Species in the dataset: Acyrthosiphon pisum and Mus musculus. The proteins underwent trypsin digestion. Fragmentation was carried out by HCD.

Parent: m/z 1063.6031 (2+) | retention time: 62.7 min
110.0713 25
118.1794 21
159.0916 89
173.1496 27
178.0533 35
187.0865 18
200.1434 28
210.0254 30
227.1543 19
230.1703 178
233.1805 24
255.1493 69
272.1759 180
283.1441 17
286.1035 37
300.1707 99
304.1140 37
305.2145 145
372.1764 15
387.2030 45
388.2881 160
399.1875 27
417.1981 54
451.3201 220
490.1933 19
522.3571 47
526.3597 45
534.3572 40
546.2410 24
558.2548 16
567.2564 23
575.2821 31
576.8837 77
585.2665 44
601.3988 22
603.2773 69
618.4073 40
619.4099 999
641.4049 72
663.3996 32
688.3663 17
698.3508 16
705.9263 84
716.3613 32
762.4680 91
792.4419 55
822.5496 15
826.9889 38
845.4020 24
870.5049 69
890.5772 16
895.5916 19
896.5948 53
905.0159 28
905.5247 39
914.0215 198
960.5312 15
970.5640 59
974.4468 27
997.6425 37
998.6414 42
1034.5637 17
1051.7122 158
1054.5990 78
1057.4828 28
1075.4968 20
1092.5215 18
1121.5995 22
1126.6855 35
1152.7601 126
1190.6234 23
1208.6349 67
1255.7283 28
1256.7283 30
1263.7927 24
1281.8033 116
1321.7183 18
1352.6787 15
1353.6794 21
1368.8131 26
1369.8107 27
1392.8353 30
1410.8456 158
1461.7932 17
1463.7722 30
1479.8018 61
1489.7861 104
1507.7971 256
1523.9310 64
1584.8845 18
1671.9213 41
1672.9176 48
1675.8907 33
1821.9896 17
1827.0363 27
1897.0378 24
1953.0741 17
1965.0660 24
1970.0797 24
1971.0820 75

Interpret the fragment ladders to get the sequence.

For the precursor at m/z 1063.6031 in charge state 2+, the neutral mass is 2125.192 Da.

y series, C-terminal end first, starting from the mass of water plus a proton (19.018):
y1 451.3201: +432.3023 = K(+304.21)
y2 522.3571: +71.0370 = A
y3 619.4099: +97.0528 = P
y4 1051.7122: +432.3023 = K(+304.21)
y5 1152.7601: +101.0479 = T
y6 1281.8033: +129.0432 = E
y7 1410.8456: +129.0423 = E
y8 1523.9310: +113.0854 = L/I
y 1827.0363: +303.1053 = a stretch of undetermined residues
Between the last y ion and the whole peptide (MH+): 299.16 = a gap (could be L/I + W, in either order)

b ladder from the N-terminus, baseline proton = 1.007:
b2 300.1707: +299.1634 = a gap (could be L/I + W, in either order)
b3 387.2030: +87.0323 = S
b5 603.2773: +216.0743 = a gap (could be D + T, or E + S, in either order)
b6 716.3613: +113.0840 = L/I
b7 845.4020: +129.0407 = E
b8 974.4468: +129.0448 = E
b9 1075.4968: +101.0500 = T
b10 1507.7971: +432.3003 = K(+304.21)
b12 1675.8907: +168.0936 = a gap (could be A + P, in either order)
Last b -> MH+ - H2O (whole peptide): 432.30 = K(+304.21)

From these steps alone: [299.1634 Da]S[216.0743 Da]LEETK[+304.2071]PAK[+304.2071]. L is written for L/I.

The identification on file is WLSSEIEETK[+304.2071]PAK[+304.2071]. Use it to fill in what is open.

299.1634: WL, 299.163 by calculation
216.0743: SE, 216.075 by calculation
Total: 2125.192 Da calculated, 2125.192 Da from the precursor.

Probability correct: 99%
Assignments: 159.09 = immonium W, 272.18 = a2, 286.10 = int SSE-18, 300.17 = b2, 304.11 = int SSE, 305.21 = whole tag, 372.18 = int EIE, 387.20 = b3, 417.20 = int LSSE, 451.32 = y1, 522.36 = y2, 534.36 = int TK[+304.2071], 575.28 = a5, 585.27 = b5-18, 601.40 = y3-18, 603.28 = b5, 619.41 = y3, 641.40 = y6(2+), 663.40 = int ETK[+304.2071], 688.37 = a6, 698.35 = b6-18, 705.93 = y7(2+), 716.36 = b6, 762.47 = y8(2+), 792.44 = int EETK[+304.2071], 826.99 = y9(2+), 845.40 = b7, 870.50 = y10(2+), 905.02 = y11-18(2+), 905.52 = y11-18(2+) isotope, 914.02 = y11(2+), 970.56 = y12(2+), 974.45 = b8, 1051.71 = y4, 1054.60 = p-18(2+), 1057.48 = b9-18, 1075.50 = b9, 1152.76 = y5, 1263.79 = y6-18, 1281.80 = y6, 1392.84 = y7-18, 1410.85 = y7, 1479.80 = a10, 1489.79 = b10-18, 1507.80 = b10, 1523.93 = y8, 1675.89 = b12, 1827.04 = y11